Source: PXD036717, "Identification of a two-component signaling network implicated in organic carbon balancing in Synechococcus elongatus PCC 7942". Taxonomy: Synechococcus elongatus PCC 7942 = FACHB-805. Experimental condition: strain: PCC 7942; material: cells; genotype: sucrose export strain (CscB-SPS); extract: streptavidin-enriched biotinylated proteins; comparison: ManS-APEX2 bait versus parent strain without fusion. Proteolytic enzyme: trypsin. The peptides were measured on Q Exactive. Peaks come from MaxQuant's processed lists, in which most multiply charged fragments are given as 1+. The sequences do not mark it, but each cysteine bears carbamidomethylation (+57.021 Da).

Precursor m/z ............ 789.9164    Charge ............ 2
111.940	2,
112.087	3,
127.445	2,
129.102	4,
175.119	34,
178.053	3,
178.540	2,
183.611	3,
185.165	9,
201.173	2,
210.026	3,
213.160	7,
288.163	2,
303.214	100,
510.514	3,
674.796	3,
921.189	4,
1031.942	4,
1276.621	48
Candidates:
* IVANYDRDTLDKR - 90%
Modified residues: none
Formula: C67H111N21O23
Calculated monoisotopic mass: 1577.8162 Da
Error: +1.3 ppm
Explained intensity: 84%
Bond coverage: 3 of 12
Species: Synechococcus elongatus
Stretches of unproven order: I1-V2, A3-D11
Identified fragments: 303.21 = y2 | 1276.62 = b11 | 175.12 = y1 | 185.17 = a2 | 213.16 = b2 | 112.09 = imm(R-17)